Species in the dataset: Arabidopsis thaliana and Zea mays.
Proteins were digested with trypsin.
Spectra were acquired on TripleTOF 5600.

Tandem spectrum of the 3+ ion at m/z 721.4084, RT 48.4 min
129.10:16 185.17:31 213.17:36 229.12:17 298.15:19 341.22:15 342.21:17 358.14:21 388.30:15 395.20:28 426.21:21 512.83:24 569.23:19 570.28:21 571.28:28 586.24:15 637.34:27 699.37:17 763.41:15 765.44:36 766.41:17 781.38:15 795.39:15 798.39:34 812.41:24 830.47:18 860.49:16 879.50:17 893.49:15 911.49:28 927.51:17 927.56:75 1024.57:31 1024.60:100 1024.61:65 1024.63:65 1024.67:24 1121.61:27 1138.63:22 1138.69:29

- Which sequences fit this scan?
  VLQNDIDLLNPPAELEKLK (prob. 99%)

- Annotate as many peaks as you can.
  129.10,y1-H2O
185.17,a2
213.17,b2
229.12,internal DI
341.22,b3
388.30,y3
570.28,b5
781.38,b7-NH3
798.39,b7
830.47,y7
893.49,b8-H2O
911.49,b8
927.56,y8
1024.57,b9
1024.60,y9
1121.61,b10-NH3
1138.63,b10